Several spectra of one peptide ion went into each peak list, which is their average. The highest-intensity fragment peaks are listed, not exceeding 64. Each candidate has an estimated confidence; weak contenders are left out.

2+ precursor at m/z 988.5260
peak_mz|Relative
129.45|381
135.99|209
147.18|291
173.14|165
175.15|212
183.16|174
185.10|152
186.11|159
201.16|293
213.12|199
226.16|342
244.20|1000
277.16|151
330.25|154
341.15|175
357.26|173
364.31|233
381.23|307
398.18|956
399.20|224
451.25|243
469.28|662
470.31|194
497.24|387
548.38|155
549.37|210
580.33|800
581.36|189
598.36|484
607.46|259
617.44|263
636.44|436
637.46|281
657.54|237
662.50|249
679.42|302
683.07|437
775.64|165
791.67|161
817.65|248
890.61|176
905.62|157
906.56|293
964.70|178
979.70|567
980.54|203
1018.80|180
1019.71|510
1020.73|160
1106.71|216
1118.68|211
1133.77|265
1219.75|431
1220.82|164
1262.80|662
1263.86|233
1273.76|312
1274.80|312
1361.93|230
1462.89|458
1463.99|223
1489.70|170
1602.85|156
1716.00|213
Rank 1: QNDGVTVEDINALHLIPK
Conf.: almost certain
Next best: none
Modified residues: none; Formula: C86H142N24O29; Bond coverage: 11 of 17; Order not fixed by the main ion series: Q1-V5, A12-L13, H14-L15
What each peak is: y1 147.18 | b2-NH3 or y2-H2O 226.16 | y2 244.20 | a3 330.25 | b3-NH3 341.15 | y3 357.26 | b4-NH3 398.18 | b4-NH3 isotope 399.20 | b5-NH3 497.24 | b6-NH3 598.36 | y5 607.46 | y7 791.67 | y8 905.62 | precursor-H2O^2 979.70 | y9 1018.80 | y10 1133.77 | y11 1262.80 | y11 isotope 1263.86 | y12 1361.93 | y13 1462.89 | y13 isotope 1463.99 | b14-NH3 1489.70 | b15-NH3 1602.85 | y16-H2O or b16-NH3 1716.00

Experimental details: The sample analysed here came from Zea mays. Fragmentation = HCD. Expect fragment mass errors of up to 0.5 m/z.